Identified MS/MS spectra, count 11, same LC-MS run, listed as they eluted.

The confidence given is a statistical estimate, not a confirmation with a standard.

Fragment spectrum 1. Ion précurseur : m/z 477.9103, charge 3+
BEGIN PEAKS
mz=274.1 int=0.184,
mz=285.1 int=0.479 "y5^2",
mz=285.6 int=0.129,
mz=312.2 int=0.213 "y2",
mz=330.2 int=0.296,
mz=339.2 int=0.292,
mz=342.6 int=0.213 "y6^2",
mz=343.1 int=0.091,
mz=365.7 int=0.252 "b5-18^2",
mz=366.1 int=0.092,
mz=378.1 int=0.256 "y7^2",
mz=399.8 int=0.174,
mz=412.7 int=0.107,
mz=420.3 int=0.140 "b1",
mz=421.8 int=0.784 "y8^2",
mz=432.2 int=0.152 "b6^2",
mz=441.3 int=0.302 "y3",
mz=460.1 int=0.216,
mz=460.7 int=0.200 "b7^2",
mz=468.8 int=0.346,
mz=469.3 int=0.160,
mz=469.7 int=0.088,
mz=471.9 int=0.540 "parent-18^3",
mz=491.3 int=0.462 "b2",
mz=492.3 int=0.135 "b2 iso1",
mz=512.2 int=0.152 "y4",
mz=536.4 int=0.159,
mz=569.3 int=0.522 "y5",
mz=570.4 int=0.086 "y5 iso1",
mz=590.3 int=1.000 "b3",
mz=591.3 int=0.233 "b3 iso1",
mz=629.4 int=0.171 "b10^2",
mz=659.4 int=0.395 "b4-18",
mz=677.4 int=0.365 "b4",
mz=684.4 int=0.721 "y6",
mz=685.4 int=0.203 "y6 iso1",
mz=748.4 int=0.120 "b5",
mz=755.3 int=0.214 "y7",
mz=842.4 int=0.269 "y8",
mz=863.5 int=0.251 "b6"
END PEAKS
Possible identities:
1) (+304.21)-DAVSADGAEHR, 0.99
Chemical formula: C52[13C]7H95N17[15N]2O22; Source protein: Putative cytochrome P450 hydroxylase (KY5_6401, A0A291QI70)

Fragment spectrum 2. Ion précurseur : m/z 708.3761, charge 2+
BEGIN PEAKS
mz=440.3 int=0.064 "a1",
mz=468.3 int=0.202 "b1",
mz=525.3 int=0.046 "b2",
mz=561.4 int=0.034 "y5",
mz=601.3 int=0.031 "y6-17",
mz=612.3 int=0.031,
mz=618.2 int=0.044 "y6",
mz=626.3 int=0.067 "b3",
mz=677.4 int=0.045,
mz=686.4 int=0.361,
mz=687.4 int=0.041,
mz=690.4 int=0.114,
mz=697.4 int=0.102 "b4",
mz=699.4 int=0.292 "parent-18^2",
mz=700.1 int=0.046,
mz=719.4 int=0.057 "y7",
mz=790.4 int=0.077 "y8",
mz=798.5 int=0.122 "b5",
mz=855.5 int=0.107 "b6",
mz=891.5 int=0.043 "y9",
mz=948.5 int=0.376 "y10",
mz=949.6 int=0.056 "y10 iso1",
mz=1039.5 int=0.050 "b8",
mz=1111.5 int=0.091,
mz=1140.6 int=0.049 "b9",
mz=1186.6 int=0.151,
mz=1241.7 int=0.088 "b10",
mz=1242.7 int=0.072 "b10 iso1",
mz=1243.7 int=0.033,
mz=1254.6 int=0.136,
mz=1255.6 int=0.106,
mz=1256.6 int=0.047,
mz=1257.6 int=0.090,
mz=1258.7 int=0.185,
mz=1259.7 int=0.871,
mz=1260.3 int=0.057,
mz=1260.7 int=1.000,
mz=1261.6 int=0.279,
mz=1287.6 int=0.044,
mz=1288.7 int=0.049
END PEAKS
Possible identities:
1) (+304.21)-YGTATGPSTTR, 0.99
Chemical formula: C54[13C]7H99N15[15N]2O21; Source protein: Integrin-like protein (KY5_3500, A0A291QAD1)

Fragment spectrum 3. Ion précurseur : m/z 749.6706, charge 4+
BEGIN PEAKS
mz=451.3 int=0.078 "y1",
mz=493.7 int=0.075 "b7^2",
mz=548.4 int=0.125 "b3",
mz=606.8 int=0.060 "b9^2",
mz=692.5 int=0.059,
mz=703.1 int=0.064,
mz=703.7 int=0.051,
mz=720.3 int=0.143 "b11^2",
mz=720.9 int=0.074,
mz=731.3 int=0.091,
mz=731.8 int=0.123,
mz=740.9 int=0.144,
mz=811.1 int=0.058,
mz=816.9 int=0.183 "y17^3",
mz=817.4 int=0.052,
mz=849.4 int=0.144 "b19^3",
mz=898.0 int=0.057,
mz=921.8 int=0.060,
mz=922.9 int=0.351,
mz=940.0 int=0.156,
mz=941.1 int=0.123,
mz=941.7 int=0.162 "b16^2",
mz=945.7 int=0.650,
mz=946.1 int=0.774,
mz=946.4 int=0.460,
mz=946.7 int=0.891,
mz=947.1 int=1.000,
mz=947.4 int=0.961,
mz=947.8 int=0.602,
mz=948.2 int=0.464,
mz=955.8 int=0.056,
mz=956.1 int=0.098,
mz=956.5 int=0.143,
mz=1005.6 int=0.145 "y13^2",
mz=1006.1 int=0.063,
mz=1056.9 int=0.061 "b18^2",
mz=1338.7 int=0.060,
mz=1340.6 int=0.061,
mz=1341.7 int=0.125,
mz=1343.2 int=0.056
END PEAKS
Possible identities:
1) (+304.21)-GGEQPGRPELNAPSTSTEK(+304.21)K(+304.21), 0.90
Chemical formula: C110[13C]21H218N30[15N]6O42; Source protein: Mesaconyl-CoA hydratase (KY5_6784c, A0A291QJP7)

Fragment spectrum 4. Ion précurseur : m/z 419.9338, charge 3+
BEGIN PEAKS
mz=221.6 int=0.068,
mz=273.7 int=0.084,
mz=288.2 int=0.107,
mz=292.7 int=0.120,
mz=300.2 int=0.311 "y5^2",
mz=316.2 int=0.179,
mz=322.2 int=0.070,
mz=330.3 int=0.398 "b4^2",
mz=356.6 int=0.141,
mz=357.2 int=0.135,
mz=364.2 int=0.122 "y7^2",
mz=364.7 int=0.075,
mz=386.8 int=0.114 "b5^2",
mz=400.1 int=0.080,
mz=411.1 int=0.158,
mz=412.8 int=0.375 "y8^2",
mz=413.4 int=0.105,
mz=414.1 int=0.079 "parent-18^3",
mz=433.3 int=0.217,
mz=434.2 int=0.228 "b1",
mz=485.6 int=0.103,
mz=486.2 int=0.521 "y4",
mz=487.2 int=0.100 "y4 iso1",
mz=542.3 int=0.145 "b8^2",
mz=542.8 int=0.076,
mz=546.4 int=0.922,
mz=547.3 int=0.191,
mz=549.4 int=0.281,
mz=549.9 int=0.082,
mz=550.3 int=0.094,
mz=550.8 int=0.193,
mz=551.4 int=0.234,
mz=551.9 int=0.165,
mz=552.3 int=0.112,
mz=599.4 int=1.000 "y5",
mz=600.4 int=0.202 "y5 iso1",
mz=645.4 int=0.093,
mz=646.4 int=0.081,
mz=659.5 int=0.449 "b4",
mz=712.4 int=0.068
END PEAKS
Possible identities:
1) (+304.21)-EPGAIVIVR, 0.99
Chemical formula: C51[13C]7H101N13[15N]2O15; Source protein: ABM domain-containing protein (KY5_1827c, A0A291Q5S8)

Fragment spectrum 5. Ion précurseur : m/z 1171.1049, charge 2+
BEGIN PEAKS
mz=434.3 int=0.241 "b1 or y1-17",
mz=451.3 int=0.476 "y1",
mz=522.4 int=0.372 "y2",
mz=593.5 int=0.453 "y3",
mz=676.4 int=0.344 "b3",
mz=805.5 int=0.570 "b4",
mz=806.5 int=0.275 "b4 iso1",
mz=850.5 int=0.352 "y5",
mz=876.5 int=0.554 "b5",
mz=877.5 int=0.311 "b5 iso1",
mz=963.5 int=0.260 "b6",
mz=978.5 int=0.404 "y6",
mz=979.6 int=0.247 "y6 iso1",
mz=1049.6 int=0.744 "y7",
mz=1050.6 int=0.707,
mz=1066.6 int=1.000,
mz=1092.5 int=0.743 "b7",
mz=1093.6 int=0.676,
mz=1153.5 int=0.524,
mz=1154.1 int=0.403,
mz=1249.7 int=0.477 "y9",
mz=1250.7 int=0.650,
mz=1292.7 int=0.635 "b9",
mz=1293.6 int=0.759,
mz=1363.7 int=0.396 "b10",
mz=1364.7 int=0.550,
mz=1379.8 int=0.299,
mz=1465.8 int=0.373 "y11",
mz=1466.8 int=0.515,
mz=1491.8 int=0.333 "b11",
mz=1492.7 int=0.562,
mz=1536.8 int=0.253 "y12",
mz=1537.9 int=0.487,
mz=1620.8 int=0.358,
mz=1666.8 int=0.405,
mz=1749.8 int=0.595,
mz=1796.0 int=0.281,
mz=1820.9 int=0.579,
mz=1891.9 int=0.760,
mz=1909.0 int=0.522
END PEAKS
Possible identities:
1) (+304.21)-ELEEASEAEAQQEAAK(+304.21), 0.99
Chemical formula: C86[13C]14H163N21[15N]4O38; Source protein: Chaperone protein ClpB (clpB, A0A291QCB4)

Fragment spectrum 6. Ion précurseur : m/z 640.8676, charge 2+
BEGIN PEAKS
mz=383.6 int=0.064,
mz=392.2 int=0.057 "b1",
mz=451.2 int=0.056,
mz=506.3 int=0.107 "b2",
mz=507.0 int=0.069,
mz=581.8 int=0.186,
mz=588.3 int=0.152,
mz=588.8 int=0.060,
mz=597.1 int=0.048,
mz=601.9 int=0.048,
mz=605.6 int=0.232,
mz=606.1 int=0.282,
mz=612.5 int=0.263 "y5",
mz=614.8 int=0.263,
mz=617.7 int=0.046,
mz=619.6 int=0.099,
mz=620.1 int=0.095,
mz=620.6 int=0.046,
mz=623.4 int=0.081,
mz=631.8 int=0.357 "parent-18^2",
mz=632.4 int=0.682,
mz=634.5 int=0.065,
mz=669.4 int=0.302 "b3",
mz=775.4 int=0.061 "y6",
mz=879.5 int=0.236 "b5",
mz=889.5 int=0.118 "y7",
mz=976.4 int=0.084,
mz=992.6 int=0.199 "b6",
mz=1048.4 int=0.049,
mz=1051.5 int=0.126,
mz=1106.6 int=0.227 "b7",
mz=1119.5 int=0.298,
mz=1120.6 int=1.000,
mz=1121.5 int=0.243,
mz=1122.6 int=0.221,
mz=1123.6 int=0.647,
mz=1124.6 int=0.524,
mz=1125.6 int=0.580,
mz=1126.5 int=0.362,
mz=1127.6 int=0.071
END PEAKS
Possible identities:
1) (+304.21)-SNYPLLNR, 0.99
Chemical formula: C51[13C]7H94N14[15N]2O16; Source protein: Cell division protein FtsI [Peptidoglycan synthetase] (KY5_2722c, A0A291Q7H5)

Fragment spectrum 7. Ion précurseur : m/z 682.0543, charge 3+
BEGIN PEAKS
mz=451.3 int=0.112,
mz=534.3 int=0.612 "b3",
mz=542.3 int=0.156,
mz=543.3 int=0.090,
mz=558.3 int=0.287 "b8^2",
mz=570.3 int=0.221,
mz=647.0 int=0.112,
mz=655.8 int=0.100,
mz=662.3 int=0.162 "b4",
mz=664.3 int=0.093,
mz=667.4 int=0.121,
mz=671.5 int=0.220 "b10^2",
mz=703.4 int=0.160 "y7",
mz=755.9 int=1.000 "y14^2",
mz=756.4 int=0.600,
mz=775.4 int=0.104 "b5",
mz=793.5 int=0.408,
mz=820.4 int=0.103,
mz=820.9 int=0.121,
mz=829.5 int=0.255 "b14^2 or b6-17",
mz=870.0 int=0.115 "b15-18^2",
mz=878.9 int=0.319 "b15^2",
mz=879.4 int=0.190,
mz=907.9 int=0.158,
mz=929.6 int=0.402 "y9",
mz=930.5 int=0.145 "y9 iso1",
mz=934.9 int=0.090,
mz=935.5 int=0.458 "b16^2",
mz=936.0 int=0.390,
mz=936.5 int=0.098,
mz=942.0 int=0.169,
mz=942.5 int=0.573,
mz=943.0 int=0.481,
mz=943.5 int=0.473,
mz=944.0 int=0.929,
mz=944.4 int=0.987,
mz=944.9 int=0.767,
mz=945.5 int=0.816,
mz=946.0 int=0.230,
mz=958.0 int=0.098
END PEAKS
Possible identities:
1) (+304.21)-GGDQLALRPEGTASVLR, 0.99
Chemical formula: C81[13C]7H151N25[15N]2O28; Source protein: Histidine--tRNA ligase (hisS, A0A291Q3K6)

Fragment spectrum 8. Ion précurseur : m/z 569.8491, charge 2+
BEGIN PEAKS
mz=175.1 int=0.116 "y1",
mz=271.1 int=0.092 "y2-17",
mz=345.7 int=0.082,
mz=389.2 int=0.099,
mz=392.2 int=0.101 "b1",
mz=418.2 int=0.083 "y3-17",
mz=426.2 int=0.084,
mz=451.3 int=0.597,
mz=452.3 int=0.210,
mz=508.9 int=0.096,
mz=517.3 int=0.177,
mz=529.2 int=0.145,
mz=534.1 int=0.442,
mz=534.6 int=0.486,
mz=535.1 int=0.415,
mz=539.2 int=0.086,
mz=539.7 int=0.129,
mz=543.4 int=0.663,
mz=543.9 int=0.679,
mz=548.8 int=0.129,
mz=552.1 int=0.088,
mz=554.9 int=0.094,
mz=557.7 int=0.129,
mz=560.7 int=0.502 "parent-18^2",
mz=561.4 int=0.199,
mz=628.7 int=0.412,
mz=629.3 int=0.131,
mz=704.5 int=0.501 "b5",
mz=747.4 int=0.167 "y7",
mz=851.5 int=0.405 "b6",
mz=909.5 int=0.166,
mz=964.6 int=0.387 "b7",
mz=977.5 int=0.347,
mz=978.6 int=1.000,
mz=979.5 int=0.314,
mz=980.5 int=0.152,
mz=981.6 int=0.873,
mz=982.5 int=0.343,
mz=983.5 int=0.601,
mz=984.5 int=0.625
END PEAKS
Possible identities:
1) (+304.21)-SAGALFIR, 0.95
Chemical formula: C46[13C]7H88N12[15N]2O13

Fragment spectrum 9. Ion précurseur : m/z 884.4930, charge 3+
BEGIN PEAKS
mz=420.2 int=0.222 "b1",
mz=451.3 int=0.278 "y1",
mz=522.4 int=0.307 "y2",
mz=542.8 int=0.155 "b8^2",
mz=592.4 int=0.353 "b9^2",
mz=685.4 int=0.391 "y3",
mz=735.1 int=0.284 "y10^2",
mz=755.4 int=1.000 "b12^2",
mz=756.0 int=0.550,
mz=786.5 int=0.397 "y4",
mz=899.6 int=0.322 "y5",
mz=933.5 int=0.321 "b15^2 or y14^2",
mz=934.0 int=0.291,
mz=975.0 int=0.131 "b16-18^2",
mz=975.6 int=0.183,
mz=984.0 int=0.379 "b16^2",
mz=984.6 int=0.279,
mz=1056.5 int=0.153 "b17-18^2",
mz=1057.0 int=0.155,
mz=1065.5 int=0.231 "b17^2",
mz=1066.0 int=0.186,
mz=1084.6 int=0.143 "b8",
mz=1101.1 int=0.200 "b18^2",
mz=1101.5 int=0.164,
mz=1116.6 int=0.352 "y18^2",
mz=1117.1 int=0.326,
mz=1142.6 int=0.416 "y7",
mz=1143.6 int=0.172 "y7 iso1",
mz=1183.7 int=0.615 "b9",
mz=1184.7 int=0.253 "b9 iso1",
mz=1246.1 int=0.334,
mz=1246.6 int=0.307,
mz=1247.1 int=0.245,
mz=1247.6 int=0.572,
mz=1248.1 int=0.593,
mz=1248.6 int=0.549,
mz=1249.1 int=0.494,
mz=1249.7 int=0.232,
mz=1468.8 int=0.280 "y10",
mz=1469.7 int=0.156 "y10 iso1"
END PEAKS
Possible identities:
1) (+304.21)-DGGRPALIVPNDQDLTYAK(+304.21), 0.99
Chemical formula: C105[13C]14H193N27[15N]4O36; Source protein: Aminopeptidase N (KY5_1979c, A0A291Q691)

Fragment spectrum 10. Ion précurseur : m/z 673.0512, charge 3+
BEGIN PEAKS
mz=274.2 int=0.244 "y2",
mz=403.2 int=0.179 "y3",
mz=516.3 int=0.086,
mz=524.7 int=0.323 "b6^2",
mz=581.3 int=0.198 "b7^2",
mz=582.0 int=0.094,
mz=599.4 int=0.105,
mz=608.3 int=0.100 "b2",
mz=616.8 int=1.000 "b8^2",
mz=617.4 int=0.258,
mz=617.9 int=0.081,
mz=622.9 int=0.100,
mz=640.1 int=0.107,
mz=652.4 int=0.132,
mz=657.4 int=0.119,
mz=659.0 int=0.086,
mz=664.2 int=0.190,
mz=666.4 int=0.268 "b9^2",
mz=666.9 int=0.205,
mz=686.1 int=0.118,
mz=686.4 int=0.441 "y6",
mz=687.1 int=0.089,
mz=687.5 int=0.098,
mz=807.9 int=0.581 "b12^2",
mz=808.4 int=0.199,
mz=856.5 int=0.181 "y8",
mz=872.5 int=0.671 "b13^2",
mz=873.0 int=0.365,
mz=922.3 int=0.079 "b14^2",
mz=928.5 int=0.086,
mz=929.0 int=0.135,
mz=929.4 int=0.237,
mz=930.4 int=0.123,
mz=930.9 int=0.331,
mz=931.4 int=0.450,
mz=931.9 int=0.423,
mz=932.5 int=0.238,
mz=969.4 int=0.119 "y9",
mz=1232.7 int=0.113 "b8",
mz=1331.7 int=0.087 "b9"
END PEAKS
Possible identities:
1) (+304.21)-RFPTLELAVPADEVR, 0.99
Chemical formula: C85[13C]7H150N22[15N]2O26; Source protein: Putative cytochrome P450 hydroxylase (KY5_3091c, A0A291Q8T4)

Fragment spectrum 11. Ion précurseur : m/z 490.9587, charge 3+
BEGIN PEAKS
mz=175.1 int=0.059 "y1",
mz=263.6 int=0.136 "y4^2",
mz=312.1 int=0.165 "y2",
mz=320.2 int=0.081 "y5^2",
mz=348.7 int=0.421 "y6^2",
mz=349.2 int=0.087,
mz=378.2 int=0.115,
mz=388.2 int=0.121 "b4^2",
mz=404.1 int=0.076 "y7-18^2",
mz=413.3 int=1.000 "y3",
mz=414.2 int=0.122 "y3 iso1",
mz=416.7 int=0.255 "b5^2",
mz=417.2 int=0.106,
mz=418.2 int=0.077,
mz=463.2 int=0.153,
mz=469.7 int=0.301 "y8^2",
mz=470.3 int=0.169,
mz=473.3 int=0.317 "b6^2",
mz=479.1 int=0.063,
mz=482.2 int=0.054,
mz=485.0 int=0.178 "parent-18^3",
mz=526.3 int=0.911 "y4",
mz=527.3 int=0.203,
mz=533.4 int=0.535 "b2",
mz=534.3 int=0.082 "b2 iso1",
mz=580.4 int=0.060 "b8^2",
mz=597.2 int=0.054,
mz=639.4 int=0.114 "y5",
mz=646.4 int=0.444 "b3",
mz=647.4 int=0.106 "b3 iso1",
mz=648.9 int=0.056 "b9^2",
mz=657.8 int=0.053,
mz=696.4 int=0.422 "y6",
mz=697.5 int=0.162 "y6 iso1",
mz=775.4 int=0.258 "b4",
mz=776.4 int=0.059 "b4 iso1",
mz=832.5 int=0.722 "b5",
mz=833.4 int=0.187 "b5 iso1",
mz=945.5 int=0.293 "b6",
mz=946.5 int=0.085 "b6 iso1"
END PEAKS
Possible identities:
1) (+304.21)-IDLEGLITHR, 0.99
Chemical formula: C59[13C]7H112N16[15N]2O19; Source protein: Alcohol dehydrogenase (KY5_2365c, A0A291Q7B1)

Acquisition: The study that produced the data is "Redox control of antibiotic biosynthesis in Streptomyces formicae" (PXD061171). Material from Streptomyces formicae was analysed. Recorded for this sample: material: whole-cell biomass; medium: SFM agar; time: 5 days growth. Digest: trypsin. Instrument used: Orbitrap Eclipse. Fragmentation used: CID. Fragment tolerance: 0.5 m/z.